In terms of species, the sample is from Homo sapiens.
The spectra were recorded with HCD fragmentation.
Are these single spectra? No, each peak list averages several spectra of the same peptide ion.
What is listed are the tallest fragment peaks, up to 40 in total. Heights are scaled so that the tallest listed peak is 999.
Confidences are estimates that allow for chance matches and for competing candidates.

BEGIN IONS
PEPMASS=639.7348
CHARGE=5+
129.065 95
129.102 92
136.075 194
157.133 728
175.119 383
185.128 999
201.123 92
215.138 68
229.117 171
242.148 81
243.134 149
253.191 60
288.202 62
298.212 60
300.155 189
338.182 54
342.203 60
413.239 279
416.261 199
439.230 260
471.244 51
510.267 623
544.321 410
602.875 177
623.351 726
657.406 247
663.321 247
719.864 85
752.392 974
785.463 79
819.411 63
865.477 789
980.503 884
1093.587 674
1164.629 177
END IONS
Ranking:
1) M(+15.99)ARHLREYQDLLNVKM(+15.99)ALDIEIATYR: 0.90
Bonds covered: 10 of 25
Source protein: Vimentin (VIM, P08670)
Location: 376-401
Species: Homo sapiens
Order not shown by the fragments: M1-M16
Fragment annotation: 136.075 Imm-Y; 157.133 int(AL-28); 175.119 y1; 185.128 int(AL); 201.123 int(DL-28); 215.138 int(IE-28); 229.117 int(DL); 243.134 int(IE); 300.155 int(ALD); 338.182 y2; 342.203 int(DLL); 413.239 int(ALDI); 439.230 y3; 471.244 int(LDIE); 510.267 y4; 623.351 y5; 752.392 y6; 865.477 y7; 980.503 y8; 1093.587 y9; 1164.629 y10